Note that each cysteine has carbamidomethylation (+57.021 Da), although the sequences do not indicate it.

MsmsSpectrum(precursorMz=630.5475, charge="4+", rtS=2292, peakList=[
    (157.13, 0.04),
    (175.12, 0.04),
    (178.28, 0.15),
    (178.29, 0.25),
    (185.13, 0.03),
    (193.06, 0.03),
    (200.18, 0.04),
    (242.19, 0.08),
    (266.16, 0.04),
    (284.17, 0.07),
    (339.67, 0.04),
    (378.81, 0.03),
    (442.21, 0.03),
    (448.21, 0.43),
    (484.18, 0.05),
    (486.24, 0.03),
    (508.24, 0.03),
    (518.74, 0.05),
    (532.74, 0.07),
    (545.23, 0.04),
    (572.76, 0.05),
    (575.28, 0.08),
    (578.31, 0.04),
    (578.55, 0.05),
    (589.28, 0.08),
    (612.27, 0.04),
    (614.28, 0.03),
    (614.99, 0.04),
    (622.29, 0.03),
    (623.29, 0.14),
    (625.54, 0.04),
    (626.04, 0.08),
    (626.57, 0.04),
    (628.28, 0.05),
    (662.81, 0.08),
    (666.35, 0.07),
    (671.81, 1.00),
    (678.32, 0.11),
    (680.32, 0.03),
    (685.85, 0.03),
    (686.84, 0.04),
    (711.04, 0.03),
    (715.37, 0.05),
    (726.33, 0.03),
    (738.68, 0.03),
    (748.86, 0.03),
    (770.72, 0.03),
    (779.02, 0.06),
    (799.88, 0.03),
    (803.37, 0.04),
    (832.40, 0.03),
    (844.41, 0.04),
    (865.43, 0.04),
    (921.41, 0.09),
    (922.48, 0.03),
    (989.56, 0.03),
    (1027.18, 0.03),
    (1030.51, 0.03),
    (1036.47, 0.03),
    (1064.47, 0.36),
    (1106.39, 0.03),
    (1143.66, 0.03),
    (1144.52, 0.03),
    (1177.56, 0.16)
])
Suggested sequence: LASAHYYDE[Methyl]LPTEGNEHGQAFR
How sure: 0.90
PTMs: methylation on E9
Chemical formula: C111H159N31O37
Share of listed intensity explained: 61%
Bonds covered: 12 of 21
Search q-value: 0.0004
Source protein: Fumarate hydratase class I, anaerobic (fumB, P14407)
Residues: 247-268
Species: Escherichia coli
Precursor neutral mass: 2518.161 Da
Residues the ladder does not order: L1-A2, S3-A4, H5-D8, G14-N15, G18-F21
Peak identities:
m/z 157.13: a2
m/z 175.12: y1
m/z 185.13: b2
m/z 448.21: y12(3+)
m/z 508.24: y9(2+)
m/z 532.74: b9(2+)
m/z 572.76: y10(2+)
m/z 578.31: y5
m/z 589.28: b10(2+)
m/z 614.28: y11-H2O(2+)
m/z 623.29: y11(2+)
m/z 626.04: parent-H2O(4+)
m/z 662.81: y12-H2O(2+)
m/z 671.81: y12(2+)
m/z 715.37: y6
m/z 726.33: y18(3+)
m/z 779.02: y20(3+)
m/z 799.88: y14(2+)
m/z 844.41: y7
m/z 921.41: b8
m/z 1036.47: a9
m/z 1064.47: b9
m/z 1144.52: y10
m/z 1177.56: b10

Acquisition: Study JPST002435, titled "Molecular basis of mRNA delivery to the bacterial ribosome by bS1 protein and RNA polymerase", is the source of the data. This sample is of Escherichia coli origin. Whole-cell cross-linking of E. coli, RpoB pull-down, digestion, peptide size-exclusion chromatography fractionation; LC-MS/MS on Orbitrap Fusion Lumos. Sample conditions: fraction: peptide SEC fraction 8. Digested with trypsin. Instrument and fragmentation method: Orbitrap Fusion Lumos, HCD.